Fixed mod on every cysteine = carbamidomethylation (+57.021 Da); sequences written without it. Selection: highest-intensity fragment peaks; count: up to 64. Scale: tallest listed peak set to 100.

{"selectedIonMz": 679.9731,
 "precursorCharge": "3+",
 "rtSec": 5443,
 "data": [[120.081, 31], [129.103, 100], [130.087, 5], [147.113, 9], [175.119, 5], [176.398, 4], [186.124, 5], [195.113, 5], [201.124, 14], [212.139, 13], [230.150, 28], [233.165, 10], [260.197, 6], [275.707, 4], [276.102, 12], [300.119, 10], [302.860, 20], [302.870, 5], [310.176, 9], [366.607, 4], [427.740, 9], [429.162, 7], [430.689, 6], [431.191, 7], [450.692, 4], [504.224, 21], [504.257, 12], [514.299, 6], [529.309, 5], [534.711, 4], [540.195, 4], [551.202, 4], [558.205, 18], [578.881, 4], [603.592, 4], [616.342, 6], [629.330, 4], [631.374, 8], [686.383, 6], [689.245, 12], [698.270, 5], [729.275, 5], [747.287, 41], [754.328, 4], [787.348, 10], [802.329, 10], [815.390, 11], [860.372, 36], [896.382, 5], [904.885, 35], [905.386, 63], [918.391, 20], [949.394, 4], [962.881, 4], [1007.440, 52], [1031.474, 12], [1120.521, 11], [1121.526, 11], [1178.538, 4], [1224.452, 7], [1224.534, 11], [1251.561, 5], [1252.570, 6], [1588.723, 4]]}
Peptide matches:
* TKPSDEEMLFIY[Phospho]GHYK (confidence 0.99)
Chemical formula: C90H133N20O30PS; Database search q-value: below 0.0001; From protein: Acyl-CoA-binding protein (DBI, P07108); Position in protein: 18-33; Species: Homo sapiens; Neutral mass: 2036.897 Da
What each peak is: 120.08 imm F | 129.10 y1-H2O | 130.09 y1-NH3 | 147.11 y1 | 212.14 b2-H2O | 230.15 b2 | 300.12 int(PSD) | 310.18 y2 | 429.16 int(PSDE) | 430.69 y6²⁺ | 450.69 b8-H2O²⁺ | 504.22 y7²⁺ | 504.26 y4 | 551.20 int(IY[Phospho]GH) | 558.21 int(PSDEE) | 603.59 y14³⁺ | 689.25 int(PSDEEM) | 747.29 y5 | 787.35 b7 | 860.37 y6 | 904.89 y14²⁺ | 905.39 y14²⁺ 13C | 918.39 b8 | 1007.44 y7 | 1031.47 b9 | 1120.52 y8 | 1121.53 y8 13C | 1178.54 b10 | 1251.56 y9 | 1252.57 y9 13C

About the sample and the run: The sample derives from Homo sapiens. Recorded for this sample: material: brain tissue, entorhinal cortex; clinical group: Alzheimer's disease (Braak stage III-IV); extract: Fe(III)-IMAC phosphopeptide enrichment. The protease used was trypsin. Run on Q Exactive HF, fragmented with HCD.